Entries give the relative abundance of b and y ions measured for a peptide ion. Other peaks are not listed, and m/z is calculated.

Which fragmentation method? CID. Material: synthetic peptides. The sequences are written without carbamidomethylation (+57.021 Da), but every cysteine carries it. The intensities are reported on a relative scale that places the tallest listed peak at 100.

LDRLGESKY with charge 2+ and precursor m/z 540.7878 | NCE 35
182.081|6% y1; 229.118|66% b2; 278.166|1% b5^2; 292.140|6% y5^2; 310.176|5% y2; 348.682|1% y6^2; 385.219|6% b3; 386.203|5% b7^2; 397.208|21% y3; 426.732|65% y7^2;
450.251|57% b8^2; 484.246|3% y8^2; 498.303|6% b4; 526.251|1% y4; 555.325|5% b5; 583.272|1% y5; 684.367|53% b6; 696.356|3% y6; 771.400|44% b7; 852.457|100% y7;
899.495|17% b8; 967.484|1% y8

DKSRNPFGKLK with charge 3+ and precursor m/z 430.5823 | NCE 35
147.113|9% y1; 166.084|1% b3^2; 223.160|1% y4^2; 244.129|25% b2; 244.135|25% b4^2; 260.197|7% y2; 301.156|10% b5^2; 331.161|2% b3; 345.221|21% y6^2; 349.683|9% b6^2;
388.292|10% y3; 402.242|18% y7^2; 423.217|19% b7^2; 445.313|21% y4; 451.728|2% b8^2; 480.293|7% y8^2; 487.262|5% b4; 515.775|57% b9^2; 523.809|100% y9^2; 572.317|54% b10^2;
587.856|5% y10^2; 592.382|7% y5; 601.305|15% b5; 689.434|6% y6; 698.358|1% b6; 803.477|1% y7; 845.426|1% b7; 902.448|1% b8; 959.578|1% y8; 1030.543|1% b9

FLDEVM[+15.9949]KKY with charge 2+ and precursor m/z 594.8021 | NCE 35
182.081|7% y1; 261.160|40% b2; 293.157|5% y4^2; 310.176|23% y2; 342.691|4% y5^2; 376.187|45% b3; 407.212|7% y6^2; 438.271|17% y3; 440.218|2% b7^2; 464.726|54% y7^2;
504.265|99% b8^2; 505.229|12% b4; 521.268|53% y8^2; 585.307|67% y4; 604.298|11% b5; 684.375|33% y5; 751.333|12% b6; 813.417|36% y6; 879.428|17% b7; 928.444|100% y7;
1007.523|12% b8; 1041.529|3% y8